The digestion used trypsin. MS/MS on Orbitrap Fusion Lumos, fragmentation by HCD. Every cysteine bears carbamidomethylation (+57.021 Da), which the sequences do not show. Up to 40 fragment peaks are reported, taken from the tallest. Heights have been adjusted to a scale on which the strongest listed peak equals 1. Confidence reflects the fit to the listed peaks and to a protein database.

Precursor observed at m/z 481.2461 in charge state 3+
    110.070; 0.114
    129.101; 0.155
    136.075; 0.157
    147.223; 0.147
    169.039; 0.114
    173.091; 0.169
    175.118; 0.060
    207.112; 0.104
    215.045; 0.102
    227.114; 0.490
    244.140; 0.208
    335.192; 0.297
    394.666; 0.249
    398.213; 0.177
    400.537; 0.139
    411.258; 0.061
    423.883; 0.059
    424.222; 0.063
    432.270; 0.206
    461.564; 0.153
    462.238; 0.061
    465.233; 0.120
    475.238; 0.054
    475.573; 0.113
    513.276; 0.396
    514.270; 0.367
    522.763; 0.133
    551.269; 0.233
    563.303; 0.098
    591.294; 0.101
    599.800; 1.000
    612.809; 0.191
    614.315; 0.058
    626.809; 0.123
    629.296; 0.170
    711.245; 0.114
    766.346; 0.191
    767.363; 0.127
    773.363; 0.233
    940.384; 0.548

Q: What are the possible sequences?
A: SRPGPYDRPSRPG, probability 99%

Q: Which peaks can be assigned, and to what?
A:
173.091,y2
513.276,y5
335.192,y6 2+
522.763,y9 2+
551.269,y10 2+
599.800,y11 2+
244.140,b2
398.213,b4
465.233,b8 2+
227.114,b2-NH3
626.809,b11-NH3 2+
475.238,prec-H2O 3+
475.573,prec-NH3 3+
136.075,imm. Y

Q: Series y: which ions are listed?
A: y2, y5, y6, y9, y10 and y11.

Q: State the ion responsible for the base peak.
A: m/z 599.800 = y11 2+; the last 11 residues (PGPYDRPSRPG), charge 2+.

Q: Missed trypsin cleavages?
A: None were missed.

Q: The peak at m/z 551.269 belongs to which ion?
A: m/z 551.269 is assigned as y10 2+, that is, the last 10 residues (GPYDRPSRPG), charge 2+.